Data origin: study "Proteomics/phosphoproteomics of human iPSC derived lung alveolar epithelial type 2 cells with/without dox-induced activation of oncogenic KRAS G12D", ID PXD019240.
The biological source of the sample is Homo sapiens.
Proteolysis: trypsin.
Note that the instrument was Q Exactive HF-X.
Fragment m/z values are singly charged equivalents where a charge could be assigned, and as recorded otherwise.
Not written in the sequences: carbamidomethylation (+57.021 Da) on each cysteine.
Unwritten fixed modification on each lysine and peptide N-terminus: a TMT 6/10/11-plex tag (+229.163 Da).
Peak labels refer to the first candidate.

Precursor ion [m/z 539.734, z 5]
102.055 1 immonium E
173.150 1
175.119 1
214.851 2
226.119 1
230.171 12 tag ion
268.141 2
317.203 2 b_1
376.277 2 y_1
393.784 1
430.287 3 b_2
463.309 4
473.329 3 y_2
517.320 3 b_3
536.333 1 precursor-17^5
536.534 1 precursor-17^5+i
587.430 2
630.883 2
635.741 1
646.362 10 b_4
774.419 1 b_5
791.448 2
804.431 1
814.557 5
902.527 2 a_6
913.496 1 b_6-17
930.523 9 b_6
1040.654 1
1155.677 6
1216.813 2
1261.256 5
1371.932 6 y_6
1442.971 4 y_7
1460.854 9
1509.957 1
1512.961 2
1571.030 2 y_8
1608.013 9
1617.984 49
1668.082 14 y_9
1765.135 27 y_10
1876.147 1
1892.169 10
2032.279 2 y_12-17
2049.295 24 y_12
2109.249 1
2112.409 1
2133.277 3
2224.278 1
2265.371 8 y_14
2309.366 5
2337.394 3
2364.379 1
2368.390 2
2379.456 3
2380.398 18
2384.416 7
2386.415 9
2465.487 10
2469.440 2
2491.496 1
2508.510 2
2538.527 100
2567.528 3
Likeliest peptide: SISEQRPPQAPKKSPK, high, 99%
Mods: only the fixed ones
Elemental formula: C109[13C]16H212N28[15N]4O32
Calculated mass: 2693.6364 Da
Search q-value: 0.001
Organism: Homo sapiens
Neutral mass: 2693.634 Da
Order not shown by the fragments: P11-S14